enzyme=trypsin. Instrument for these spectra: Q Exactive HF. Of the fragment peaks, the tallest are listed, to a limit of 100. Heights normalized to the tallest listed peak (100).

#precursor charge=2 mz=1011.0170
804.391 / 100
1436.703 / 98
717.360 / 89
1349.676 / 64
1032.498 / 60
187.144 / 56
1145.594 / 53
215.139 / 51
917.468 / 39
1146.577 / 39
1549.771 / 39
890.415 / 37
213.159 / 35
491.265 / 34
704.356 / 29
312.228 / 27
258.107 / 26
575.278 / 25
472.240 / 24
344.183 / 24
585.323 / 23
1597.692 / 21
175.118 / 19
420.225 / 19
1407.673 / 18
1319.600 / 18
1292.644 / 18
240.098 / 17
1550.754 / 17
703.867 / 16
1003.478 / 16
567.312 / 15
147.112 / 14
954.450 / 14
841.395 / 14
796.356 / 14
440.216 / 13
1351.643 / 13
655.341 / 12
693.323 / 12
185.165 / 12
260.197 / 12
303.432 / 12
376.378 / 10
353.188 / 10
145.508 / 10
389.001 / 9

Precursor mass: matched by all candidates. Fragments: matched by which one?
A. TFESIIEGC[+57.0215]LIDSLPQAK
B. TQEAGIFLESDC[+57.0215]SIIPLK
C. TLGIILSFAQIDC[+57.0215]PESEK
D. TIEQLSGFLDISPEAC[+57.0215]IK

TIEQLSGFLDISPEAC[+57.0215]IK, listed as D. b and y ions with a match: 1 for A, 2 for B, 2 for C and 17 for D.

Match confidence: 0.99
Ions assigned: 804.391 y(7), 1436.703 y(13), 717.360 y(6), 1349.676 y(12), 1032.498 y(9), 187.144 a(2), 1145.594 y(10), 215.139 b(2), 917.468 y(8), 1549.771 y(14), 491.265 y(4), 258.107 internal EQ, 472.240 b(4), 344.183 b(3), 585.323 b(5), 420.225 y(3), 1292.644 y(11), 240.098 internal EQ-H2O, 567.312 b(5)-H2O, 147.112 y(1), 655.341 b(6)-NH3, 260.197 y(2)